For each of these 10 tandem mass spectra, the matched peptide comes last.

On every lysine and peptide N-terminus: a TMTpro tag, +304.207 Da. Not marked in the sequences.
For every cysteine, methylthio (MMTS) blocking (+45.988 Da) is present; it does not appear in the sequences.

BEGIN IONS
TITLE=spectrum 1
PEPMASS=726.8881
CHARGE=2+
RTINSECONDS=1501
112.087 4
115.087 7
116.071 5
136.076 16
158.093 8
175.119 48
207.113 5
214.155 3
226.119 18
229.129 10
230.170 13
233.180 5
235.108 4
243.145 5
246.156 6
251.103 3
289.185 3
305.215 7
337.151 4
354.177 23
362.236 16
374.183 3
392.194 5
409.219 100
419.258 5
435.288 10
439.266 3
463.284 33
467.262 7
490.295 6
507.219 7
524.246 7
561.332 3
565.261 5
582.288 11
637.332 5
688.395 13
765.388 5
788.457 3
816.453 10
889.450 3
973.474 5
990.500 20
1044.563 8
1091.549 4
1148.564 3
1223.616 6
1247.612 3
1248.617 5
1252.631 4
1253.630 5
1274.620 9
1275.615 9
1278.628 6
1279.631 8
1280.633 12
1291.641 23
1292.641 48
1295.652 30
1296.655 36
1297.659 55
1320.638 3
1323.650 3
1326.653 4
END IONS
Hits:
1. GTPQQIDYAR (99%)
Precursor error: -5.3 ppm
Share of listed intensity explained: 55%
Precursor neutral mass: 1451.762 Da
Interpreted peaks: {"imm(R-NH3)": 112.087, "imm(Y)": 136.076, "y(1)-NH3": 158.093, "y(1)": 175.119, "int(YA-CO)": 207.113, "int(PQ)": 226.119, "y(2)-NH3": 229.129, "int(YA)": 235.108, "y(2)": 246.156, "cleaved tag": 305.215, "int(PQQ)": 354.177, "b(1)": 362.236, "y(3)-NH3": 392.194, "y(3)": 409.219, "a(2)": 435.288, "b(2)": 463.284, "int(PQQI)": 467.262, "y(4)-NH3": 507.219, "y(4)": 524.246, "int(PQQID)": 582.288, "y(5)": 637.332, "b(4)": 688.395, "y(6)": 765.388, "a(5)": 788.457, "b(5)": 816.453, "y(8)-NH3": 973.474, "y(8)": 990.500, "b(7)": 1044.563, "y(9)": 1091.549}

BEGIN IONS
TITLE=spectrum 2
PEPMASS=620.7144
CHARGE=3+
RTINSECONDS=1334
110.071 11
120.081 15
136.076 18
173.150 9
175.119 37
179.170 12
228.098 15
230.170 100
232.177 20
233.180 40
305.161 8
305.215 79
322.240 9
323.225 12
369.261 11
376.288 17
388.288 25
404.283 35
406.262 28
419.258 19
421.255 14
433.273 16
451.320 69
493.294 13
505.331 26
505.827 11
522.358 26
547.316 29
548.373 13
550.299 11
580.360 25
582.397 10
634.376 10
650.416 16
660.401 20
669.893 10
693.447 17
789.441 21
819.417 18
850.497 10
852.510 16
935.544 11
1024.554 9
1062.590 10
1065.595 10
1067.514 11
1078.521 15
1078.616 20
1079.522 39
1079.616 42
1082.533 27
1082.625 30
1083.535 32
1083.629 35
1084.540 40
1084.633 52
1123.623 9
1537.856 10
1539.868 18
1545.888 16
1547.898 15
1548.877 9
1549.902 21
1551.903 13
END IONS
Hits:
1. KVSSAEGAAK (90%)
Precursor error: -4.5 ppm
Share of listed intensity explained: 20%
Precursor neutral mass: 1859.121 Da
Interpreted peaks: {"cleaved tag": 305.215, "b(1)(2+)": 369.261, "y(1)": 451.320, "y(2)-NH3": 505.331, "b(4)(2+)": 505.827, "y(2)": 522.358, "b(7)(2+)": 634.376, "y(4)": 650.416, "b(8)(2+)": 669.893, "y(6)": 850.497, "y(8)": 1024.554, "y(9)": 1123.623}

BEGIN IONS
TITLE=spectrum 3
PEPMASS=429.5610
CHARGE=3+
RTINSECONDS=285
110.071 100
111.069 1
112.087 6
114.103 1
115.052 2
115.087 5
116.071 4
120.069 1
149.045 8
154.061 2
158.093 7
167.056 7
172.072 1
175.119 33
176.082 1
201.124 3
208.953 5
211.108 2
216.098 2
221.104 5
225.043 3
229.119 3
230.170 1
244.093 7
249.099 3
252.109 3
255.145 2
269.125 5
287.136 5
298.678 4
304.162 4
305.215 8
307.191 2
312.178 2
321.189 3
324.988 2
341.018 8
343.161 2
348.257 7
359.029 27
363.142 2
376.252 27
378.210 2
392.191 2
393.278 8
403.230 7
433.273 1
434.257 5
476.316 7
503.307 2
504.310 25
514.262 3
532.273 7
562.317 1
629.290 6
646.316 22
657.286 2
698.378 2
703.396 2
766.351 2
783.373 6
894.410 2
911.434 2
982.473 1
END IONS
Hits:
1. AQHNEVER (99%)
Precursor error: -6.8 ppm
Share of listed intensity explained: 71%
Precursor neutral mass: 1285.661 Da
Interpreted peaks: {"imm(H)": 110.071, "imm(R-NH3)": 112.087, "y(1)-NH3": 158.093, "y(1)": 175.119, "int(EV-CO)": 201.124, "int(EV-H2O)": 211.108, "int(NE-CO)": 216.098, "int(EV)": 229.119, "int(NE)": 244.093, "int(HN)": 252.109, "y(2)-NH3": 287.136, "y(2)": 304.162, "cleaved tag": 305.215, "b(3)(2+)": 321.189, "int(NEV)": 343.161, "a(1)": 348.257, "b(1)": 376.252, "b(4)(2+)": 378.210, "y(6)(2+)": 392.191, "y(3)": 403.230, "a(2)": 476.316, "b(2)": 504.310, "y(4)-H2O": 514.262, "y(4)": 532.273, "y(5)-NH3": 629.290, "y(5)": 646.316, "y(6)-NH3": 766.351, "y(6)": 783.373, "y(7)-NH3": 894.410, "y(7)": 911.434}

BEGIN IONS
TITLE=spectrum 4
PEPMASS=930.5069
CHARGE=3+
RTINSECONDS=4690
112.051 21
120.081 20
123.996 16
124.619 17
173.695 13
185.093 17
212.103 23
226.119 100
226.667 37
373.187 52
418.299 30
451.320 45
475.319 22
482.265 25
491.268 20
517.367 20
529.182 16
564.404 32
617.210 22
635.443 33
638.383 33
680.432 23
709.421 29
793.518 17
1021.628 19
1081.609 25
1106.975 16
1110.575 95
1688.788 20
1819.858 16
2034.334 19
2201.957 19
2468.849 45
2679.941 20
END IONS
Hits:
1. LGYAGNTEPQFIIPSCIAIK (90%)
Precursor error: -5.9 ppm
Share of listed intensity explained: 43%
Precursor neutral mass: 2788.499 Da
Interpreted peaks: {"imm(F)": 120.081, "int(PQF)": 373.187, "b(1)": 418.299, "y(1)": 451.320, "b(2)": 475.319, "y(2)": 564.404, "y(3)": 635.443, "b(3)": 638.383, "b(4)": 709.421, "y(7)": 1081.609, "b(8)": 1110.575}

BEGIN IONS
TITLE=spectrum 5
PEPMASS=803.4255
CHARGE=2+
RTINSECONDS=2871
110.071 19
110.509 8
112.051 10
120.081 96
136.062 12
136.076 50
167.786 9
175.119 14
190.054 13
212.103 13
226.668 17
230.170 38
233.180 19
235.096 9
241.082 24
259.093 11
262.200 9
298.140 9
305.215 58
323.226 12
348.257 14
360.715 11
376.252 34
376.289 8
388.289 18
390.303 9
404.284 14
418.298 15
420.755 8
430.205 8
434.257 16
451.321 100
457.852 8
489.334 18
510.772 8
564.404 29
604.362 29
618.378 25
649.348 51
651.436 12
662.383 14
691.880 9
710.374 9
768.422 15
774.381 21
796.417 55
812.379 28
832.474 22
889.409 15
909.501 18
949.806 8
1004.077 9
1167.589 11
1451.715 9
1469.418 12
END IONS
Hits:
1. ALDLDSSCK (99%)
Precursor error: -2.2 ppm
Share of listed intensity explained: 27%
Precursor neutral mass: 1604.836 Da
Interpreted peaks: {"cleaved tag": 305.215, "a(1)": 348.257, "b(1)": 376.252, "y(1)": 451.321, "b(2)": 489.334, "b(3)": 604.362, "y(4)": 774.381, "b(5)": 832.474, "y(5)": 889.409}

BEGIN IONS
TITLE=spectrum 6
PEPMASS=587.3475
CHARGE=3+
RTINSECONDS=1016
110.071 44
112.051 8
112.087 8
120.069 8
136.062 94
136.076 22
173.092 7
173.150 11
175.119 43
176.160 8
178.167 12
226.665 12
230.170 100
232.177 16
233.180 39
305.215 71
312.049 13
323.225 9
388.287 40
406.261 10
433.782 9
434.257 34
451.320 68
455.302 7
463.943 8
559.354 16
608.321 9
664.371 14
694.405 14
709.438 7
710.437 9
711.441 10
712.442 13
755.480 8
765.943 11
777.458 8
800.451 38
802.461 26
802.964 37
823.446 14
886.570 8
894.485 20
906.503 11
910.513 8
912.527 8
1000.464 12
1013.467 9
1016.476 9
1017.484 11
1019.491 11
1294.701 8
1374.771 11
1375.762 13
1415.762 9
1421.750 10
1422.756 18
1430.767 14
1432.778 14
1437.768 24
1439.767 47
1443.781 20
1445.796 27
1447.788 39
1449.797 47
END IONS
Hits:
1. EKAENEK (90%)
Precursor error: -5.2 ppm
Share of listed intensity explained: 18%
Precursor neutral mass: 1759.021 Da
Interpreted peaks: {"cleaved tag": 305.215, "a(1)": 406.261, "b(2)(2+)": 433.782, "b(1)": 434.257, "y(1)": 451.320, "y(3)": 694.405, "y(4)": 823.446, "y(5)": 894.485}

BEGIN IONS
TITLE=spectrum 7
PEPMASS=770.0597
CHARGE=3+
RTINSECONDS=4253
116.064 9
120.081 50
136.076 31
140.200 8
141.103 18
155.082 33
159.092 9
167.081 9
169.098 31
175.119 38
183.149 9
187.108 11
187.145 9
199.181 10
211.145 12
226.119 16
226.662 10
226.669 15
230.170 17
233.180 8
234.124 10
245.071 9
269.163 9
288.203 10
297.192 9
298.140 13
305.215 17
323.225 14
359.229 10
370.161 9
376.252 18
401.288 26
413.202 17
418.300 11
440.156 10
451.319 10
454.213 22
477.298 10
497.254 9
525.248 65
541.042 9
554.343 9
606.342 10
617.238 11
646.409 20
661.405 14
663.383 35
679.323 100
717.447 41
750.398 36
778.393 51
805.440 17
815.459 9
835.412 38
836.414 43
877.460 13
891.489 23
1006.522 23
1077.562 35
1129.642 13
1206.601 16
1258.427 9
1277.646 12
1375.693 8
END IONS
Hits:
1. CAPGVVGPAEADIDFDIIR (99%)
Precursor error: +0.4 ppm
Share of listed intensity explained: 55%
Precursor neutral mass: 2307.157 Da
Interpreted peaks: {"imm(F)": 120.081, "int(AP-CO)": 141.103, "int(PG)": 155.082, "int(AP)": 169.098, "y(1)": 175.119, "int(APG)": 226.119, "y(2)": 288.203, "int(PAE)": 298.140, "cleaved tag": 305.215, "y(3)": 401.288, "b(1)": 454.213, "a(2)": 497.254, "b(2)": 525.248, "y(5)": 663.383, "b(4)": 679.323, "a(5)": 750.398, "b(5)": 778.393, "b(6)": 877.460, "y(7)": 891.489, "y(8)": 1006.522, "y(9)": 1077.562, "y(10)": 1206.601, "y(11)": 1277.646}

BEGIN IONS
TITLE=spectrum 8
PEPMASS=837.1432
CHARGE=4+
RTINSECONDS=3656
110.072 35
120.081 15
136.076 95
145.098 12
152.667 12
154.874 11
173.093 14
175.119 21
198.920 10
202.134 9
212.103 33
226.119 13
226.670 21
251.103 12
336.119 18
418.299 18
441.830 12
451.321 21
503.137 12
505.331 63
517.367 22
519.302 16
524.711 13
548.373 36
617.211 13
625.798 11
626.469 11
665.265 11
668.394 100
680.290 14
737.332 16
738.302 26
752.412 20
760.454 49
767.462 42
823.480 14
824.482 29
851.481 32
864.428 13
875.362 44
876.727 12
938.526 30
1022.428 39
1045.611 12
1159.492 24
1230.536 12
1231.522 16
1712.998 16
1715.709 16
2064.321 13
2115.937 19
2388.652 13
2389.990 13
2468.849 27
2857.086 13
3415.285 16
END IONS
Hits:
1. SIYVGNVDYGATAEELEAHFHGCGSVNR (90%)
Precursor error: -2.3 ppm
Share of listed intensity explained: 49%
Precursor neutral mass: 3344.544 Da
Interpreted peaks: {"imm(H)": 110.072, "imm(F)": 120.081, "imm(Y)": 136.076, "int(AT-CO)": 145.098, "int(AT)": 173.093, "y(1)": 175.119, "int(DYG)": 336.119, "b(2)": 505.331, "b(3)": 668.394, "y(12)(2+)": 680.290, "y(7)": 738.302, "b(4)": 767.462, "b(5)": 824.482, "y(8)": 875.362, "b(6)": 938.526, "y(9)": 1022.428, "y(10)": 1159.492, "y(11)": 1230.536}

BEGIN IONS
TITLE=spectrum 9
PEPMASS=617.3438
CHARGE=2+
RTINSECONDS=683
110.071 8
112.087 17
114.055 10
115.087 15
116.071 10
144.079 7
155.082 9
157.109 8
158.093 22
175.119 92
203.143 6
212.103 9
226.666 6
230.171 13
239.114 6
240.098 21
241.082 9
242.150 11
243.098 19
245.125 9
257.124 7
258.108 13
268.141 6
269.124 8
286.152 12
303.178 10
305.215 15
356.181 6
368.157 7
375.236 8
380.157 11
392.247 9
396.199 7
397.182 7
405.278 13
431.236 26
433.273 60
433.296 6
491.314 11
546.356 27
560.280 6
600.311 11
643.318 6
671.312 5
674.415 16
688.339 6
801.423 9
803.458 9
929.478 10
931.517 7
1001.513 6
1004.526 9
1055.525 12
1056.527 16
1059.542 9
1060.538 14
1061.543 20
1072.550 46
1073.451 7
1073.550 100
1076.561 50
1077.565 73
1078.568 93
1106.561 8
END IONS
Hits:
1. QLQEQQR (99%)
Precursor error: -5.5 ppm
Share of listed intensity explained: 32%
Precursor neutral mass: 1232.673 Da
Interpreted peaks: {"imm(R-NH3)": 112.087, "y(1)-H2O": 157.109, "y(1)-NH3": 158.093, "y(1)": 175.119, "y(2)-NH3": 286.152, "y(2)": 303.178, "cleaved tag": 305.215, "a(1)": 405.278, "y(3)": 431.236, "b(1)": 433.273, "b(2)": 546.356, "y(4)": 560.280, "y(5)-NH3": 671.312, "b(3)": 674.415, "y(5)": 688.339, "y(6)": 801.423, "b(4)": 803.458, "b(5)": 931.517}

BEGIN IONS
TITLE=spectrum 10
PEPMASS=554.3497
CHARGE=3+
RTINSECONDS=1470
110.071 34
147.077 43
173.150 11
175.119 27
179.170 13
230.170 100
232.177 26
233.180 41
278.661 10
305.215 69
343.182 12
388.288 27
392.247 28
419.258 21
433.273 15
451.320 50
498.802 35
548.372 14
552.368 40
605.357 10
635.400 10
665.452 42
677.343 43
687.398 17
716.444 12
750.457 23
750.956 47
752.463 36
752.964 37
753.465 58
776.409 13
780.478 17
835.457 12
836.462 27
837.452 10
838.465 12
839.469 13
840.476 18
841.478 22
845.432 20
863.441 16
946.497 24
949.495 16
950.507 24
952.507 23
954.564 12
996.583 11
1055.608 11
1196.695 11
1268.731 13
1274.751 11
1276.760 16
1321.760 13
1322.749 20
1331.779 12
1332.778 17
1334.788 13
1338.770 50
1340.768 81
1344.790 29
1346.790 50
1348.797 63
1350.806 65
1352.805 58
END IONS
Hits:
1. SGKDLTK (90%)
Precursor error: -4.1 ppm
Share of listed intensity explained: 16%
Precursor neutral mass: 1660.027 Da
Interpreted peaks: {"cleaved tag": 305.215, "b(1)": 392.247, "y(1)": 451.320, "b(4)(2+)": 498.802, "y(2)": 552.368, "y(6)(2+)": 635.400, "y(3)": 665.452, "y(4)": 780.478}

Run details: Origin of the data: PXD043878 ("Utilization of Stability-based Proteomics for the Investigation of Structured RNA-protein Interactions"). The sample under study is from Homo sapiens. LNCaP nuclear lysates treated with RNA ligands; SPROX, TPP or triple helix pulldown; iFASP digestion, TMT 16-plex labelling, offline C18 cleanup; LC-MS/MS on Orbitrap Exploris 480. Sample conditions: strain: LNCaP; material: nuclear lysate. The sample was digested using trypsin. Recorded with HCD fragmentation (instrument: Orbitrap Exploris 480).